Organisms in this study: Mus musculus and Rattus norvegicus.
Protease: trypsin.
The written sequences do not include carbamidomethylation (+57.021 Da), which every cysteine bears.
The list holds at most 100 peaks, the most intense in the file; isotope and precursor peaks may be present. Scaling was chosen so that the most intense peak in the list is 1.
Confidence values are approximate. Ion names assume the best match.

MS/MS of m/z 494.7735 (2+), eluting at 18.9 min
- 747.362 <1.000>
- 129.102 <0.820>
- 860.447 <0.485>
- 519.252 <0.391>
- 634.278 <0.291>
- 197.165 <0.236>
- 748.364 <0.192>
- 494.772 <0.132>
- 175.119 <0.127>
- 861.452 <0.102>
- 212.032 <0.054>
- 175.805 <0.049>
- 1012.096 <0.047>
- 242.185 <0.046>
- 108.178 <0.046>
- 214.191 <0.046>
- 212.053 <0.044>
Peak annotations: 175.119 [y1 +R] | 519.252 [y4 +SQE] | 634.278 [y5 +D] | 747.362 [y6 +L] | 860.447 [y7 +I] | 242.185 [b2 +KI] | 214.191 [a2] | 494.772 [precursor++] | 748.364 [y6 M+1] | 861.452 [y7 M+1]
Potential peptides:
1. KILDSQER	0.99
PTMs: none; Theoretical neutral mass: 987.5349 Da; Precursor error: -2.5 ppm; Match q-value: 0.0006; Precursor neutral mass: 987.532 Da